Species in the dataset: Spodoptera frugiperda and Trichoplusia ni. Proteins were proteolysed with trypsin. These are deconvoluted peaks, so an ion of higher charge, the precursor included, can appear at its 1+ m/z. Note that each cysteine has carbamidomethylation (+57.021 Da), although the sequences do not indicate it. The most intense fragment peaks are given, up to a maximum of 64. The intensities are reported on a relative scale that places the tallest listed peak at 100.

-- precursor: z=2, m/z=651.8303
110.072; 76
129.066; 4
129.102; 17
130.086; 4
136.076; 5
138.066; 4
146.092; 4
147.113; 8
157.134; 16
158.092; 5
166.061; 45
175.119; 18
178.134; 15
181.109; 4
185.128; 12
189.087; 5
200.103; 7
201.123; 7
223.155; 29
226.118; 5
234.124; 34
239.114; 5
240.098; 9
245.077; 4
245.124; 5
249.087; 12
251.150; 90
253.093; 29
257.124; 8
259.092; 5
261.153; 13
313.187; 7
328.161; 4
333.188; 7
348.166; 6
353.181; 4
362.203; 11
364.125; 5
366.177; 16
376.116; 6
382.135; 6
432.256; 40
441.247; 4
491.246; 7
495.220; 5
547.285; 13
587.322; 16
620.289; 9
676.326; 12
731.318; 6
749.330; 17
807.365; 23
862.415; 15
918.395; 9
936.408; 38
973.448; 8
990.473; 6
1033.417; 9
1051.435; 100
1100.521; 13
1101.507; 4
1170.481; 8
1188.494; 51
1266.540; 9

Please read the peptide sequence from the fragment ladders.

Since the precursor at m/z 651.8303 has charge 2+, its neutral mass is 1301.646 Da.

In the y series, reading runs from the C-terminus and begins at water plus a proton (19.018):
y1 147.113: +128.095 = K
y2 261.153: +114.040 = N
y3 362.203: +101.050 = T
y4 491.246: +129.043 = E
y5 620.289: +129.043 = E
y6 749.330: +129.041 = E
y7 862.415: +113.085 = L/I
y8 990.473: +128.058 = Q
Interval from the last y ion to the full peptide (MH+): 312.18 = an unresolved gap

Starting from a proton (1.007), the b series reads from the N-terminus:
b2 185.128: +184.121 = possibly A + L/I
b3 313.187: +128.059 = Q
b4 441.247: +128.060 = Q

That gives [184.121 Da]QQLEEETNK; these steps do not settle the rest. L = Leu or Ile.

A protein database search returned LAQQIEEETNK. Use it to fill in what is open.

184.121 = LA (calculated 184.121)
The peptide's calculated mass is 1301.646 Da.

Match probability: 0.99
Fragment ions: y1-H2O at 129.102, y1-NH3 at 130.086, y1 at 147.113, a2 at 157.134, b2 at 185.128, y2 at 261.153, b3 at 313.187, y3 at 362.203, b4 at 441.247, y4 at 491.246, y5 at 620.289, y6-H2O at 731.318, y6 at 749.330, y7 at 862.415, y8-NH3 at 973.448, y8 at 990.473, y9-H2O at 1100.521, y9-NH3 at 1101.507